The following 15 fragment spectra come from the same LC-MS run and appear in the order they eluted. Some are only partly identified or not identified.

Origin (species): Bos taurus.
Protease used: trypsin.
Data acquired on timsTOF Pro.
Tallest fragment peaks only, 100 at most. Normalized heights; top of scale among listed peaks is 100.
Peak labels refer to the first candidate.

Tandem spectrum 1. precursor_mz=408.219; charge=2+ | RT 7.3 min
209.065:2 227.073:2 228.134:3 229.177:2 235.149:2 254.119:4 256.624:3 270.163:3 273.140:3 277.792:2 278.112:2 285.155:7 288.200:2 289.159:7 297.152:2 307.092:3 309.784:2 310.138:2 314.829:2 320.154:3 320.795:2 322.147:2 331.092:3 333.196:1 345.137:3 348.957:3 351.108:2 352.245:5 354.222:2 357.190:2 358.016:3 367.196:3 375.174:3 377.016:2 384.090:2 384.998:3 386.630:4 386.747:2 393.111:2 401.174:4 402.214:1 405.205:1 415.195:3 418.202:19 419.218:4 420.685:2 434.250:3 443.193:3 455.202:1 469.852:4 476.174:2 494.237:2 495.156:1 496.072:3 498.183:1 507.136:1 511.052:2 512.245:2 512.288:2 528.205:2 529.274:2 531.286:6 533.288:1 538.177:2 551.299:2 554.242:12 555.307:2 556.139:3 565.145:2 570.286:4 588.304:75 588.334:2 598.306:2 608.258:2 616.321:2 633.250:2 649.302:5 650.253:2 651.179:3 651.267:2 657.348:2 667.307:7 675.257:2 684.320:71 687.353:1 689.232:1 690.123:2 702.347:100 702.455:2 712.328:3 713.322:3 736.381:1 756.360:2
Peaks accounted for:
y_2: 289.16
y_3: 418.20
y_4: 531.29
y_5: 588.30
y_6: 702.35
b_2: 228.13
b_3: 285.16
y_3-NH3: 401.17
y_5-H2O: 570.29
Putative IDs:
  INGLENR (confident)

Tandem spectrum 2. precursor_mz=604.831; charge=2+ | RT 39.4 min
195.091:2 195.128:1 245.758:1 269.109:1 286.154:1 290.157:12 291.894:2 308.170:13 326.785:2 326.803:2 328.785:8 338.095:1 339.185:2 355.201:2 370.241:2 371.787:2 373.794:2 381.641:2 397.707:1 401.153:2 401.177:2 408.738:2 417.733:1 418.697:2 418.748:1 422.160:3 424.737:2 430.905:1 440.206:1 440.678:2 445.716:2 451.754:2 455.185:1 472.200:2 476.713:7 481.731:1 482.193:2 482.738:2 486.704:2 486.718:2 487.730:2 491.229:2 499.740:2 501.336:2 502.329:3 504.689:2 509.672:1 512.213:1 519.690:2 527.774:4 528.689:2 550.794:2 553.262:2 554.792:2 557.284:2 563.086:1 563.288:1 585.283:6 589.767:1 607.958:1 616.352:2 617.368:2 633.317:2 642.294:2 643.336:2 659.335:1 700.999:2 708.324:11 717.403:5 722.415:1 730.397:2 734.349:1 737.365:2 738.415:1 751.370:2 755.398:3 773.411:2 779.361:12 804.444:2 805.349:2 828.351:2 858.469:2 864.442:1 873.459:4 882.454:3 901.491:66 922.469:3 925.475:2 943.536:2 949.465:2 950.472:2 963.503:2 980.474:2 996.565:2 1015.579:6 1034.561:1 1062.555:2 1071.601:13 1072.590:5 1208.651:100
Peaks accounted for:
y_5: 501.34
y_6: 616.35
y_7: 717.40
y_8: 804.44
y_9: 901.49
y_11: 1071.60
b_3: 308.17
b_7: 708.32
b_8: 779.36
b_10: 949.47
b_11: 1062.56
y_10-H2O: 996.57
b_3-H2O: 290.16
a_8: 751.37
a_11: 1034.56
prec: 1208.65
internal PSTDA: 472.20
internal PSTDAL: 585.28
Putative IDs:
  HGLPSTDALGLK (confident)

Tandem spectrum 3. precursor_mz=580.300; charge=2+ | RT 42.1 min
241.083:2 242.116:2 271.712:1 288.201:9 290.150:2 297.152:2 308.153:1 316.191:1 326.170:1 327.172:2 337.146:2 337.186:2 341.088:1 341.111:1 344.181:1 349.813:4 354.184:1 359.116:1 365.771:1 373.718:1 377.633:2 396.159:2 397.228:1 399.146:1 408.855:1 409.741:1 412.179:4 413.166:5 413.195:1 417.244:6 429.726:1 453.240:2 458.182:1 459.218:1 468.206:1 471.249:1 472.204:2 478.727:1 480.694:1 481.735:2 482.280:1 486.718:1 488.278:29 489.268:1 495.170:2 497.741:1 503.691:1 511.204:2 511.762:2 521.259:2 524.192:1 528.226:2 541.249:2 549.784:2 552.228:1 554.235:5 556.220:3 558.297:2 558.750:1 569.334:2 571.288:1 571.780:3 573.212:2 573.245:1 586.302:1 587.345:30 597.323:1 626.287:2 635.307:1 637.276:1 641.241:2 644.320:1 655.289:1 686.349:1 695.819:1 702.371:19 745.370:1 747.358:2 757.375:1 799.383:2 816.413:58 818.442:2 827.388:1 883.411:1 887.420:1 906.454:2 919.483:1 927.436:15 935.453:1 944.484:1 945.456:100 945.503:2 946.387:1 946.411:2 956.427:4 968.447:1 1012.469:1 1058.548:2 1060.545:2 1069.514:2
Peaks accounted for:
y_2: 288.20
y_3: 417.24
y_4: 488.28
y_5: 587.35
y_6: 702.37
y_7: 816.41
y_8: 945.46
y_9: 1058.55
b_3: 344.18
b_5: 573.25
y_4-NH3: 471.25
y_5-H2O: 569.33
y_7-NH3: 799.38
y_8-H2O: 927.44
y_9-NH3^2: 521.26
b_3-H2O: 326.17
b_5-NH3: 556.22
b_6-NH3: 655.29
b_9-NH3: 968.45
prec-H2O^2: 571.29
prec-NH3^2: 571.78
internal END: 359.12
internal ENDV: 458.18
Putative IDs:
  TLENDVAELR (confident)

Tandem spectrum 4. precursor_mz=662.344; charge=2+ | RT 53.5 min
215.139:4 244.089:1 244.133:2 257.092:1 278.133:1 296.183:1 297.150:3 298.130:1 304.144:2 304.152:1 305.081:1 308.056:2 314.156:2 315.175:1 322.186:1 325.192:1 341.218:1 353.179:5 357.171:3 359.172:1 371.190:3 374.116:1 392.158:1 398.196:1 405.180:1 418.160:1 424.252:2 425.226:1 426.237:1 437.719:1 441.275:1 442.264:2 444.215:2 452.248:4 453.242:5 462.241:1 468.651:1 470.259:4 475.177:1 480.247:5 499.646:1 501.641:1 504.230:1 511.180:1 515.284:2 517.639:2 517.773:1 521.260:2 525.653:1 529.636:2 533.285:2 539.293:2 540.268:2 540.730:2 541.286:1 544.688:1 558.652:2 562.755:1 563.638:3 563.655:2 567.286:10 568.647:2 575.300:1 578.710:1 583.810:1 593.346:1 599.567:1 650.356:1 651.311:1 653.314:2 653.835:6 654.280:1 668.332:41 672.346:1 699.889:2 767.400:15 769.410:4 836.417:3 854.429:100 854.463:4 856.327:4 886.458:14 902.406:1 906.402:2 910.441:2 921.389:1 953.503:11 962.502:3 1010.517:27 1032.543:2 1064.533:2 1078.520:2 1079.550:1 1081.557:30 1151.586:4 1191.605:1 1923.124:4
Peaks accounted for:
y_4: 480.25
y_5: 567.29
y_6: 668.33
y_7: 767.40
y_8: 854.43
y_9: 953.50
y_10: 1010.52
y_11: 1081.56
y_11^2: 541.29
b_4: 371.19
b_5: 470.26
b_11: 1078.52
y_3-H2O: 315.18
y_4-H2O: 462.24
y_6-NH3: 651.31
y_8-H2O: 836.42
y_11-NH3: 1064.53
b_4-H2O: 353.18
b_5-H2O: 452.25
a_2: 215.14
a_5: 442.26
prec-NH3^2: 653.84
internal IAGV: 341.22
Putative IDs:
  EIAGVSVTSFSAR (confident)

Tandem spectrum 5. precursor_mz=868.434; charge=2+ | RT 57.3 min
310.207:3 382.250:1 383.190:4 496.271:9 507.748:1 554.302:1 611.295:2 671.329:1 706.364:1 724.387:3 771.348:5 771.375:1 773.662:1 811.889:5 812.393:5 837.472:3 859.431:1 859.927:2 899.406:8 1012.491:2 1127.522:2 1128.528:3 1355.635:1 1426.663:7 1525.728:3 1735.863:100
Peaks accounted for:
y_4: 554.30
y_6: 771.35
y_7: 899.41
y_8: 1012.49
y_9: 1127.52
y_11: 1355.64
y_12: 1426.66
y_13: 1525.73
y_14^2: 811.89
b_3: 310.21
b_5: 496.27
b_7: 724.39
b_8: 837.47
b_7-H2O: 706.36
prec-H2O^2: 859.43
prec-NH3^2: 859.93
prec: 1735.86
internal PVAD: 383.19
internal PVADLD: 611.30
y_14^2+i: 812.39
y_9+i: 1128.53
Putative IDs:
  LPVADLDIQGC(+57.02)EHLR (confident)

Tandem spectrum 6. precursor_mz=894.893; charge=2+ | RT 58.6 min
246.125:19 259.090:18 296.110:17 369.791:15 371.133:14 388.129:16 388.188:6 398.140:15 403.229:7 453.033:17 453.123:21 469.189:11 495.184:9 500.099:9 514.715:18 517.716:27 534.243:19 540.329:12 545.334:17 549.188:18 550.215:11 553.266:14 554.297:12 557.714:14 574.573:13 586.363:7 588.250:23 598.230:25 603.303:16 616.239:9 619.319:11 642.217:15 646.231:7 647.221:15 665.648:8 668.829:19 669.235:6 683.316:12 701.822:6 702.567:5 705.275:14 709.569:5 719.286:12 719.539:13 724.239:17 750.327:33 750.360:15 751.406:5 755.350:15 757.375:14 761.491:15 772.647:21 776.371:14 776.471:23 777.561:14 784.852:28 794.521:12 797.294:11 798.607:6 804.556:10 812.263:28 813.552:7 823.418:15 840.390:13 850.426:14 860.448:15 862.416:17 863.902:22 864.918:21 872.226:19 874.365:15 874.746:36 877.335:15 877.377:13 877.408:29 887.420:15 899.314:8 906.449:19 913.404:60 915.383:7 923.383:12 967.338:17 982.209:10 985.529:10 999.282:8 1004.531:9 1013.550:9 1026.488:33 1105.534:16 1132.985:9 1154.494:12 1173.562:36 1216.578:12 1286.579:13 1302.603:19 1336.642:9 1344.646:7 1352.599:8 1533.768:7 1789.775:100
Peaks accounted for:
y_6: 750.33
y_7: 913.40
y_8: 1026.49
y_9: 1173.56
y_10: 1302.60
b_2: 259.09
b_3: 388.13
b_5: 616.24
b_4-H2O: 469.19
b_5-H2O: 598.23
a_5: 588.25
Putative IDs:
  EEEVEFLYNENM(+15.99)VK (probable)

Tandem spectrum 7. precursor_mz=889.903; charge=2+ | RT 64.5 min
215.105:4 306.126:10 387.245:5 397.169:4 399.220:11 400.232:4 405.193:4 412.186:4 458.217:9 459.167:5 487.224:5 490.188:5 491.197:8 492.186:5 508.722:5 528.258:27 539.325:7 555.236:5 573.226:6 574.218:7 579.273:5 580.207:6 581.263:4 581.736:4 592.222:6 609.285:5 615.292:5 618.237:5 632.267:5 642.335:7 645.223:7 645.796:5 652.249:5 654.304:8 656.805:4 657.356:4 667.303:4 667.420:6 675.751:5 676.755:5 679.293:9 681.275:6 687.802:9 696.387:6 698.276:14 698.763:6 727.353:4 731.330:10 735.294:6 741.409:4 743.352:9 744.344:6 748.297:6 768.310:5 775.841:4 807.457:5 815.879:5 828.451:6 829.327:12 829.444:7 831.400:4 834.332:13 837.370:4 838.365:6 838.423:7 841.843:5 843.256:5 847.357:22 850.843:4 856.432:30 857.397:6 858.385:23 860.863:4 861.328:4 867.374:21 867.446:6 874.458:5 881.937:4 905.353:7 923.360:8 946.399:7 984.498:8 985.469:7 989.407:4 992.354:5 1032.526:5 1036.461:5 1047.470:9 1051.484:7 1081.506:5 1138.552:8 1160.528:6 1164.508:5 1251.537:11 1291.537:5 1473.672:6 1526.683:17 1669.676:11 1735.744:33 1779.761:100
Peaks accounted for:
y_3: 306.13
y_4: 405.19
y_6: 681.28
y_8: 923.36
y_9: 1036.46
y_10: 1164.51
y_11: 1251.54
b_2: 215.11
b_4: 399.22
b_5: 528.26
b_6: 615.29
b_7: 743.35
b_8: 856.43
b_9: 984.50
b_13: 1473.67
y_8-H2O: 905.35
b_8-H2O: 838.42
b_10-NH3: 1081.51
Putative IDs:
  DVALESQLQNM(+15.99)EVTDA (confident)

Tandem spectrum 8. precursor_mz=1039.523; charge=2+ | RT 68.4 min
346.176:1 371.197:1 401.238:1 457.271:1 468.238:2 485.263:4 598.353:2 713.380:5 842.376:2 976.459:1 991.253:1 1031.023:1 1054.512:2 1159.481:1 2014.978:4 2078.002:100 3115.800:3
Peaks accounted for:
y_3: 371.20
y_8: 842.38
y_10: 1054.51
b_5: 485.26
b_6: 598.35
b_7: 713.38
b_5-NH3: 468.24
a_5: 457.27
prec-NH3^2: 1031.02
Putative IDs:
  SLGNIIDPDVVINGGQDHSK (probable)

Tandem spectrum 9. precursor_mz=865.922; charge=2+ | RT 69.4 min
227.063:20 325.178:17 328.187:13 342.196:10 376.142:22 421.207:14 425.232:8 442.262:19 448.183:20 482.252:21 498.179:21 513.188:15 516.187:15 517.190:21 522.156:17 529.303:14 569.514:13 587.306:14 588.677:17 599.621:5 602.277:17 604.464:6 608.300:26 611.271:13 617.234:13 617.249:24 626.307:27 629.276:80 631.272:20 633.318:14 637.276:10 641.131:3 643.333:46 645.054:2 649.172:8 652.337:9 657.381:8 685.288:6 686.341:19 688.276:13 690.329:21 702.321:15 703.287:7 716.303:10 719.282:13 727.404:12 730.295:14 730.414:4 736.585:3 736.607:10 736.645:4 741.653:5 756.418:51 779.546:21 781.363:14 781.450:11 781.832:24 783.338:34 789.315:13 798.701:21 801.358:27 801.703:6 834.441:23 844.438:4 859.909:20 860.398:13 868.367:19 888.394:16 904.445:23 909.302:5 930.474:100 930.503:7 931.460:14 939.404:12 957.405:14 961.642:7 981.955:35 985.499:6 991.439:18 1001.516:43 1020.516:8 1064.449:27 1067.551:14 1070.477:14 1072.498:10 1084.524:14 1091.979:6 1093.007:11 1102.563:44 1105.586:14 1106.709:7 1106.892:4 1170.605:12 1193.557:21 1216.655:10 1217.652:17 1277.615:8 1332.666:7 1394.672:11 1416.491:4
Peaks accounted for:
y_5: 643.33
y_6: 756.42
y_8: 930.47
y_9: 1001.52
y_10: 1102.56
b_5: 516.19
b_6: 629.28
b_8: 801.36
b_9: 888.39
y_5-NH3: 626.31
b_5-H2O: 498.18
b_6-H2O: 611.27
b_8-H2O: 783.34
b_10-H2O: 957.41
b_11-H2O: 1070.48
a_9: 860.40
Putative IDs:
  DGEVDITASSIPELER (probable)

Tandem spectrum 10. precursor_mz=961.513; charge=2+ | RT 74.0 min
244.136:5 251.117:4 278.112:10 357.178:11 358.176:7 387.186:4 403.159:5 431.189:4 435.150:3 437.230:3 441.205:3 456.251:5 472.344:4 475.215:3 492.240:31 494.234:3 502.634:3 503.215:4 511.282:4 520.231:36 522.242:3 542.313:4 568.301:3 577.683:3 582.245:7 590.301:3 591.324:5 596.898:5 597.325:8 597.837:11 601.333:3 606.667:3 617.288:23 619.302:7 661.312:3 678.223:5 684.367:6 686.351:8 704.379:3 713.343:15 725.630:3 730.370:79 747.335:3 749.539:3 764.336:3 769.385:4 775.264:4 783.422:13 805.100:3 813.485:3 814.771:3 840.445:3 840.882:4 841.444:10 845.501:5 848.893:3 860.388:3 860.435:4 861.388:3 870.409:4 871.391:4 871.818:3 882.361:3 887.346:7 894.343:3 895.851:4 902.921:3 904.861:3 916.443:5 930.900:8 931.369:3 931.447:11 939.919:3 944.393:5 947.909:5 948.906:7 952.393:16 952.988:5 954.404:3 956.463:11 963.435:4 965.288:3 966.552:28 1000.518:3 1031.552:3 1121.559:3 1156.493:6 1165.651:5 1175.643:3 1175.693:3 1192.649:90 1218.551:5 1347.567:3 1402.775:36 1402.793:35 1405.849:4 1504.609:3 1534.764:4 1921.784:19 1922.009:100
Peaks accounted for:
y_4: 472.34
y_9: 966.55
y_11: 1192.65
y_13: 1402.79
y_14^2: 783.42
y_15^2: 840.45
b_3: 357.18
b_4: 520.23
b_5: 617.29
b_6: 730.37
b_8: 956.46
b_4-NH3: 503.22
b_6-NH3: 713.34
a_4: 492.24
prec-NH3^2: 952.99
prec: 1922.01
Putative IDs:
  LENYPIPEPGPNEVLLK (probable)

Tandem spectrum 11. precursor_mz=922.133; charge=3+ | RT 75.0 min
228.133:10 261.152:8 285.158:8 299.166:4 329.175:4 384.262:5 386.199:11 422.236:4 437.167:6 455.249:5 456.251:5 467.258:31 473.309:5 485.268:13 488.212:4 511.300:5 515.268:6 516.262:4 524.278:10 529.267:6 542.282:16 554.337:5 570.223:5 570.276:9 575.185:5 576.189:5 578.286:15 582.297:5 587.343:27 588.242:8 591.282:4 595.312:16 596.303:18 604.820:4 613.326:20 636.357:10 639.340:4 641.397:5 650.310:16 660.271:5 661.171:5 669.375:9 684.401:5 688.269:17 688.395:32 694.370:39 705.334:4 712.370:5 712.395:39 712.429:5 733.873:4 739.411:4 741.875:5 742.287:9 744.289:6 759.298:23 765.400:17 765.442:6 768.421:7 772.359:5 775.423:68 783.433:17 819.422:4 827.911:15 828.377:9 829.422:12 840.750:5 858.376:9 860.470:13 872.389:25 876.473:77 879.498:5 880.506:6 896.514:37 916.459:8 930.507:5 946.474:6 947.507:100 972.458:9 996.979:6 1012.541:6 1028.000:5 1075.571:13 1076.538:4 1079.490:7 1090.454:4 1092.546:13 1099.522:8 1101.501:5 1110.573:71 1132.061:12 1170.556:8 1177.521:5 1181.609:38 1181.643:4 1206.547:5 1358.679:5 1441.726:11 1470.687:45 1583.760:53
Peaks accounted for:
y_2: 261.15
y_4: 473.31
y_6: 587.34
y_7: 688.40
y_8: 775.42
y_9: 876.47
y_10: 947.51
y_11: 1110.57
y_12: 1181.61
y_21^2: 1076.54
b_2: 228.13
b_3: 285.16
b_4: 386.20
b_5: 485.27
b_6: 542.28
b_7: 613.33
b_8: 712.40
b_9: 783.43
b_10: 896.51
b_15: 1470.69
b_16: 1583.76
y_11-H2O: 1092.55
y_12-H2O^2: 582.30
y_13-NH3^2: 639.34
y_23-NH3^2: 1132.06
b_5-H2O: 467.26
b_6-H2O: 524.28
b_7-H2O: 595.31
b_7-NH3: 596.30
b_10-NH3: 879.50
a_8: 684.40
prec-NH3^3: 916.46
Putative IDs:
  NLGTVGAVALDC(+57.02)QGNLAYATSTGGIVNK (confident)

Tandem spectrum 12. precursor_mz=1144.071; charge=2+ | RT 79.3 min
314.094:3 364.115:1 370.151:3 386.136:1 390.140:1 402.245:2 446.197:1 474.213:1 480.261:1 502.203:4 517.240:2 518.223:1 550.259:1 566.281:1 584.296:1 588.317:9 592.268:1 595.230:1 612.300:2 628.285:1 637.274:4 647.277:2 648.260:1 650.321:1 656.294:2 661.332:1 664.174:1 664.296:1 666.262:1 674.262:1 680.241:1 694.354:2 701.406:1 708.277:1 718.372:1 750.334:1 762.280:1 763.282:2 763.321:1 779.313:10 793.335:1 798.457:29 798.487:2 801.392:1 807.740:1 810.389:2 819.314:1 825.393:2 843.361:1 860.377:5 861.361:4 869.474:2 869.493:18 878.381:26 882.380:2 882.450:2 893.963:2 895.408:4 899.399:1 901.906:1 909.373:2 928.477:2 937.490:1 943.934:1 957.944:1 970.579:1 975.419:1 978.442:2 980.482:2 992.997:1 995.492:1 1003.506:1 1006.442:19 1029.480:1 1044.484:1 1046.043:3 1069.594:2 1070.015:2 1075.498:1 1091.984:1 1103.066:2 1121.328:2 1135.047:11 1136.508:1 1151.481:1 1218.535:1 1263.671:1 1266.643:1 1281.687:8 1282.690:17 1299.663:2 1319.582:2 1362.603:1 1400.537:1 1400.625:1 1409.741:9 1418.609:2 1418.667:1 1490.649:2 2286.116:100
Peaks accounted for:
y_3: 402.25
y_4: 588.32
y_5: 701.41
y_6: 798.46
y_7: 869.49
y_9: 1069.59
y_11: 1281.69
y_12: 1409.74
b_5: 502.20
b_7: 779.31
b_8: 878.38
b_9: 1006.44
b_11: 1218.54
b_12: 1319.58
b_13: 1418.61
y_11-H2O: 1263.67
y_16-NH3^2: 928.48
y_17-NH3^2: 993.00
b_6-H2O: 647.28
b_7-NH3: 762.28
b_8-H2O: 860.38
b_8-NH3: 861.36
b_13-H2O: 1400.63
a_9: 978.44
prec-H2O^2: 1135.05
Putative IDs:
  AVDESYNVQPDTVAPIWNLR (confident)

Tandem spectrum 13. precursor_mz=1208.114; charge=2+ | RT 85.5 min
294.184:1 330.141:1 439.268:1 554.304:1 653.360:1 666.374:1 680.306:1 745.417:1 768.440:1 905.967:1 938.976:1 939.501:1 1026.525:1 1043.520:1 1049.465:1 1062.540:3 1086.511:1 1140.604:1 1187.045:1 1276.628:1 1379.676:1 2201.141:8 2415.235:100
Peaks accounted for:
y_2: 294.18
y_9: 1062.54
y_11: 1276.63
y_16^2: 938.98
y_20: 2201.14
prec: 2415.24
Putative IDs:
  DVPVGAIIC(+57.02)ITVDKPEDVEAFK (possible)

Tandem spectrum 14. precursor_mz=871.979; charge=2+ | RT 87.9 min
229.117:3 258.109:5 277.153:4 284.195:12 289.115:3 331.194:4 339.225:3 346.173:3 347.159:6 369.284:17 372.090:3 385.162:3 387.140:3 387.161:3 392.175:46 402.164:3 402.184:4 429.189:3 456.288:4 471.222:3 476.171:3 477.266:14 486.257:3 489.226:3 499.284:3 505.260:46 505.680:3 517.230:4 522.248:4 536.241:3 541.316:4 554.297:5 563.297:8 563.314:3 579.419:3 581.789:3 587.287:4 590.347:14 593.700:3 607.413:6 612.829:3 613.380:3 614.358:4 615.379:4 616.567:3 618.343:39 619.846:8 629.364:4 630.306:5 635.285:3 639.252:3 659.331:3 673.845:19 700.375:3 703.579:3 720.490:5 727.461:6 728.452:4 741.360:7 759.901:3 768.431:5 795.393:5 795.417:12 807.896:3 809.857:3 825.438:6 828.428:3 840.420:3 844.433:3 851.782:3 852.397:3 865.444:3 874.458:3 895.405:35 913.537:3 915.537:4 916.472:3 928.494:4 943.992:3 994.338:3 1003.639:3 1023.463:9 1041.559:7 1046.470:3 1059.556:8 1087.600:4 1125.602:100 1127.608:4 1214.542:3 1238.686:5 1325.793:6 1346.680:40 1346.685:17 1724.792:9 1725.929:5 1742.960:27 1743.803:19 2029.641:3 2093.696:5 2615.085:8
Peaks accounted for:
y_3: 331.19
y_11: 1125.60
y_12: 1238.69
y_12^2: 619.85
b_2: 229.12
b_3: 392.18
b_4: 505.26
b_5: 618.34
b_10: 1087.60
y_11-H2O^2: 554.30
a_4: 477.27
a_5: 590.35
Putative IDs:
  DLYLIPLSATDPIPSK (probable)

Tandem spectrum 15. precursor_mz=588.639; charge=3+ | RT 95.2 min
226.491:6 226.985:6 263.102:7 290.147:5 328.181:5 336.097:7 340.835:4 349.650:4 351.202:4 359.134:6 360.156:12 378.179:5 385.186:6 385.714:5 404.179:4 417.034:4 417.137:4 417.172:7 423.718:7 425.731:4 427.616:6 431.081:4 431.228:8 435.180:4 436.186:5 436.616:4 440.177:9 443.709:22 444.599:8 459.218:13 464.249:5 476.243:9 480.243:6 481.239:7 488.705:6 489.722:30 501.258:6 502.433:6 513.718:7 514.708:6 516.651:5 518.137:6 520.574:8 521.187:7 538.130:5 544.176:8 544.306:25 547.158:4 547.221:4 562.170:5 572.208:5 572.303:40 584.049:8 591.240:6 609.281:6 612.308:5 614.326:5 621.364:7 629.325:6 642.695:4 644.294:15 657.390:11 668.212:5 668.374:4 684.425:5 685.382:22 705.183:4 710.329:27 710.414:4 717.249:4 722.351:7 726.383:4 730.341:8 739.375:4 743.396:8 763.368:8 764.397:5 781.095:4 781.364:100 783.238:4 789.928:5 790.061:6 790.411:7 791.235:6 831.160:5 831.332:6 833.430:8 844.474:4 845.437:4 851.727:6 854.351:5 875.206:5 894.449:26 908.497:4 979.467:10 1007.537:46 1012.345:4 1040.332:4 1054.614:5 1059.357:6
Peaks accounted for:
y_3: 351.20
y_4: 480.24
y_5: 609.28
y_6: 710.33
y_7: 781.36
y_8: 894.45
y_9: 1007.54
y_14^2: 789.93
b_6: 644.29
b_10: 1054.61
y_7-H2O: 763.37
y_15-NH3^2: 845.44
b_7-H2O: 739.38
internal PFD: 360.16
internal PFDV: 459.22
internal PFDVL: 572.30
Putative IDs:
  GQPFDVLLIATEEGFK (confident)